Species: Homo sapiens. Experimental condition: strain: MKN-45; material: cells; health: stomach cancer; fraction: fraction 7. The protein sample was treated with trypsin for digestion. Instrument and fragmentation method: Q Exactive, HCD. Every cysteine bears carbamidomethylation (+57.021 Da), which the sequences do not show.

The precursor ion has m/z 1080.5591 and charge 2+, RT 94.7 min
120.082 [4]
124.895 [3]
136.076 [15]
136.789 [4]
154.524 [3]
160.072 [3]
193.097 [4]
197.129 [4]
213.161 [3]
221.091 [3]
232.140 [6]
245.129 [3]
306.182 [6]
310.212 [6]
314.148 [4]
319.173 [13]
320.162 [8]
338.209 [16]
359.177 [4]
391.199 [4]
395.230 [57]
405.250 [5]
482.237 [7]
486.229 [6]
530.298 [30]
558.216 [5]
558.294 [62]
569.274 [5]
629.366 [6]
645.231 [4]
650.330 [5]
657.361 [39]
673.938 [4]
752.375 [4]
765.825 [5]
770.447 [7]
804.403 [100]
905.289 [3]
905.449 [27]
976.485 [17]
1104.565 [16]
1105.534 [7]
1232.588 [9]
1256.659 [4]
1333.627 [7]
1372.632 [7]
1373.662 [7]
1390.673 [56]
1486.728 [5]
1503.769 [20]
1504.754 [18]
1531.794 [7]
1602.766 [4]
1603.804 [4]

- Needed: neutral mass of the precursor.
  With 1.00728 as the proton mass, (m/z − 1.00728) × 2 = 2159.104 Da.

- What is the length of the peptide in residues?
  It contains 21 residues.

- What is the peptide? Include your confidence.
  1. (-17.03)-QIIGYVIGTQQATPGPAYSGR | 99%

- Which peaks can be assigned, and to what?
  804.403 y8
558.294 b5
395.230 b4
1390.673 y14
657.361 b6
530.298 a5
905.449 y9
1503.769 y15
976.485 y10
338.209 b3
136.076 Imm-Y
319.173 y3
1232.588 y12
320.162 int. GYV
482.237 y4
1373.662 y14-NH3
770.447 b7
232.140 y2
310.212 a3
629.366 a6
1486.728 y15-NH3
650.330 y6
752.375 y15++
197.129 a2
193.097 int. GY-CO
213.161 int. VI
221.091 int. GY

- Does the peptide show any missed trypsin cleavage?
  Missed sites: 0.

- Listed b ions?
  b3, b4, b5, b6 and b7.

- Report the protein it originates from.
  Cell adhesion molecule CEACAM5 (CEACAM5, P06731), residues 78 to 98.

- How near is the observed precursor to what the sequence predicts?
  Taking 1080.5578 as the calculated m/z, the error equals +1.2 ppm.